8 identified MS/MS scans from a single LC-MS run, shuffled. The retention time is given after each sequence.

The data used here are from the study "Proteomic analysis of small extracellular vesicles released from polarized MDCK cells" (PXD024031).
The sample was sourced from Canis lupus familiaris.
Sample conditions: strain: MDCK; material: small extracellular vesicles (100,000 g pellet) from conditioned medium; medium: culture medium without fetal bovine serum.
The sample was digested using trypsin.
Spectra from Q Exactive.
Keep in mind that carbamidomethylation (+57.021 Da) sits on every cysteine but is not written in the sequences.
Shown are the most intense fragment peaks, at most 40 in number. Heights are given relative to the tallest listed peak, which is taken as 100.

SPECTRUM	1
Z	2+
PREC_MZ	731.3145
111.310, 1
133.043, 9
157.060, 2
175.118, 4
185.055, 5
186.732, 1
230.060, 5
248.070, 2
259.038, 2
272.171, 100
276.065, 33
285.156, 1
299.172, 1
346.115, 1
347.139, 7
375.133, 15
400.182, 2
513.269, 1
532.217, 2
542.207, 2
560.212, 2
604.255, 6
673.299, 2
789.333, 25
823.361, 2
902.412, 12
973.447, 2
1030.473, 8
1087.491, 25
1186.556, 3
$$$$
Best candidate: CDVGGALGQGCDPR
How sure: near certain
Could also be: none
Interpreted peaks: 272.171 y2, 276.065 b2, 789.333 y7, 1087.491 y11, 375.133 b3, 902.412 y8, 133.043 a1, 1030.473 y10, 347.139 a3, 604.255 y5, 175.118 y1, 1186.556 y12, 542.207 b6-H2O, 973.447 y9, 560.212 b6, 673.299 b7, 532.217 a6, 248.070 a2, 346.115 QGC internal, 285.156 VGGA internal, 299.172 LGQ internal
RT: 30.0 min

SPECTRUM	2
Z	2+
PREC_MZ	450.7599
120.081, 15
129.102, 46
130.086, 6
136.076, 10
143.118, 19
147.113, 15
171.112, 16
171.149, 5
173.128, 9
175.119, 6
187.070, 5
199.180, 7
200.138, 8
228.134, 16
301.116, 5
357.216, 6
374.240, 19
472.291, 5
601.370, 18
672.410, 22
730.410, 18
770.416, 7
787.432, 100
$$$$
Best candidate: LGENLNIK
How sure: near certain
Could also be: none
Interpreted peaks: 787.432 y7, 129.102 y1-H2O, 143.118 a2, 374.240 y3, 730.410 y6, 601.370 y5, 228.134 NL internal, 171.112 b2, 147.113 y1, 200.138 NL-CO internal, 130.086 y1-NH3, 357.216 y3-NH3, 187.070 GE internal, 301.116 GEN internal
RT: 31.9 min

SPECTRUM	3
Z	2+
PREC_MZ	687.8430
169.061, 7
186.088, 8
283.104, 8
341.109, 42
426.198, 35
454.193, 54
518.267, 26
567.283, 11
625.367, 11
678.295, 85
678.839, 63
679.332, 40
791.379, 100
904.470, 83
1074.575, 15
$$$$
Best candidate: QGDGLLICGTNAR
How sure: near certain
Could also be: none
Interpreted peaks: 791.379 y7, 678.295 y6, 904.470 y8, 678.839 p-H2O 2+, 454.193 b5-NH3, 341.109 b4-NH3, 679.332 p-NH3 2+, 518.267 y5, 1074.575 y10, 567.283 b6-NH3, 186.088 b2, 283.104 b3-H2O, 169.061 b2-NH3
RT: 40.0 min

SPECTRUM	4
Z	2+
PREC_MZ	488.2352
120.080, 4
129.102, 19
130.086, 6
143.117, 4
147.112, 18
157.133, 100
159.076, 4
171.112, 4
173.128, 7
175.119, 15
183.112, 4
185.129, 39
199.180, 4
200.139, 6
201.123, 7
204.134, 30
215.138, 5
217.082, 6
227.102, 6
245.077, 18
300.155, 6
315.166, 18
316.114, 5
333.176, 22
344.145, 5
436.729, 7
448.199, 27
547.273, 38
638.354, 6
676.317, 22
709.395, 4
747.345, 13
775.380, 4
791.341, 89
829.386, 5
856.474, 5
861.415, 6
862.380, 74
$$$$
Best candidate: LADEVDEGK
How sure: near certain
Could also be: none
Interpreted peaks: 157.133 a2, 791.341 y7, 862.380 y8, 185.129 b2, 547.273 y5, 204.134 y2, 448.199 y4, 333.176 y3, 676.317 y6, 129.102 y1-H2O, 245.077 DE internal, 147.112 y1, 315.166 y3-H2O, 300.155 b3, 130.086 y1-NH3, 217.082 DE-CO internal, 316.114 ADE internal, 344.145 DEV internal
RT: 15.3 min

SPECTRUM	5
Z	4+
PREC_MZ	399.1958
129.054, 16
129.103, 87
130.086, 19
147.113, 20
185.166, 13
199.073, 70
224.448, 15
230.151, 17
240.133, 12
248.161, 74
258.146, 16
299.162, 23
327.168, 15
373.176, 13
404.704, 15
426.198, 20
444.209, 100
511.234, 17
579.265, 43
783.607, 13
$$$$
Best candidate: KEDALNDTKDSETK
How sure: near certain
Could also be: none
Interpreted peaks: 444.209 b4, 129.103 y1-H2O, 248.161 y2, 579.265 y5, 426.198 b4-H2O, 147.113 y1, 130.086 y1-NH3, 230.151 a2, 258.146 b2, 327.168 b6-H2O 2+, 404.704 y7 2+, 373.176 b3, 240.133 b2-H2O
RT: 8.6 min

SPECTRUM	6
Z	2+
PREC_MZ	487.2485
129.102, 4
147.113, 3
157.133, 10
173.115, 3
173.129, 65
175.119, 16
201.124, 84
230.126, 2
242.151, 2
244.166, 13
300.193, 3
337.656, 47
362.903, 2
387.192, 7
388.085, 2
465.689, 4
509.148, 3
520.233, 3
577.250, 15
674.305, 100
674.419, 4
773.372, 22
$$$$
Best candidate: TVVPGCGQR
How sure: near certain
Could also be: none
Interpreted peaks: 674.305 y6, 201.124 b2, 173.129 a2, 337.656 y6 2+, 773.372 y7, 175.119 y1, 577.250 y5, 387.192 y7 2+, 520.233 y4, 300.193 b3
RT: 14.2 min

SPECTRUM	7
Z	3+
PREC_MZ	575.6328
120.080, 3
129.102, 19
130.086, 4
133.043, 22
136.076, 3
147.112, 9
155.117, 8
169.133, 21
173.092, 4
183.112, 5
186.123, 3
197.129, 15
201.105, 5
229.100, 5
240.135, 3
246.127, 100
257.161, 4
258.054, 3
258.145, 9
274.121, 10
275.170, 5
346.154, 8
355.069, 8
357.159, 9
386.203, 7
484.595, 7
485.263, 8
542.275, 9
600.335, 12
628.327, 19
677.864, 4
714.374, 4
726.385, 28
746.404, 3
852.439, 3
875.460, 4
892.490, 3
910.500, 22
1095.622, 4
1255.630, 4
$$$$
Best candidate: CLPVCGKPVNPVEQK
How sure: near certain
Could also be: none
Interpreted peaks: 246.127 a2, 726.385 y13 2+, 910.500 y8, 133.043 a1, 169.133 PV-CO internal, 129.102 y1-H2O, 628.327 y11 2+, 197.129 PV internal, 600.335 y5, 274.121 b2, 357.159 PVC internal, 258.145 y2-NH3, 147.112 y1, 542.275 PVCGK internal, 485.263 y4-H2O, 346.154 CGK internal, 386.203 y3-H2O, 484.595 y13 3+, 275.170 y2, 677.864 y12 2+, 1255.630 y11, 714.374 y6, 257.161 y2-H2O, 1095.622 y10, 130.086 y1-NH3, 186.123 GK internal, 892.490 y8-H2O
RT: 31.4 min

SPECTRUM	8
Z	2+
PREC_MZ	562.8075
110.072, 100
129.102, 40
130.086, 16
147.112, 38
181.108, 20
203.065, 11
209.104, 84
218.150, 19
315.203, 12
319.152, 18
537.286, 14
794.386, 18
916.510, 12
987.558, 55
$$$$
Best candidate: HAQSLQELAK
How sure: near certain
Could also be: none
Interpreted peaks: 110.072 imm. H, 209.104 b2, 987.558 y9, 129.102 y1-H2O, 147.112 y1, 181.108 a2, 218.150 y2, 794.386 b7, 319.152 b3-H2O, 130.086 y1-NH3, 537.286 b5, 916.510 y8
RT: 19.1 min